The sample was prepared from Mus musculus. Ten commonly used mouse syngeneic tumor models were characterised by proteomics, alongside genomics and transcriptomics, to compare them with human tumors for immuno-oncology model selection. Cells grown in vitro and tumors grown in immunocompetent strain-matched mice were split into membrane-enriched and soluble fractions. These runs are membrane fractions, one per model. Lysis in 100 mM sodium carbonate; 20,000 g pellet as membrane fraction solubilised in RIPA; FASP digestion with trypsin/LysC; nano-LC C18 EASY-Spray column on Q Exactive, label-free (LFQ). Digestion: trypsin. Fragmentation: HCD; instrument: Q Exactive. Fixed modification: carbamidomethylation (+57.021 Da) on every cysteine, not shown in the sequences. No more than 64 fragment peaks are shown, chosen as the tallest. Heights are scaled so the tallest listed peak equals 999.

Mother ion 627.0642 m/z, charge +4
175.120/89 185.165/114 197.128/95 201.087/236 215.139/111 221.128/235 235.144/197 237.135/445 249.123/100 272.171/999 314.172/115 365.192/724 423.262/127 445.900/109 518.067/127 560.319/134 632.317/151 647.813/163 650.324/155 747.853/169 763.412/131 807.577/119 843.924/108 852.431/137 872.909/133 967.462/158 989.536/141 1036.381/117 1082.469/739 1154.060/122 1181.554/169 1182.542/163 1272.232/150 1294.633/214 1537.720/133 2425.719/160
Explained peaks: y8 1082.469; b3 365.192; b2 237.135; int(AE) 201.087; int(TF-CO) 221.128; y10 1294.633; y9 1181.554; y12^2 747.853; y10^2 647.813; y7 967.462; b6 650.324; b6-H2O 632.317; y6 852.431; y4 560.319; b7 763.412; y3 423.262; int(AEL) 314.172; int(TL) 215.139; int(TF) 249.123; int(TL-H2O) 197.128
Candidates: {"VHQPSTLTFAELVDDYEHYIK": 0.99}
Elemental formula: C115H169N27O36
Calculated mass: 2504.2224 Da
Cleavages seen: 12 of 20
Source protein: Probable ATP-dependent RNA helicase DDX20 (Ddx20, Q9JJY4)
Order taken from the database: V1-H2, P4-T6, T8-F9, A10-E11, Y16-E17, Y19-K21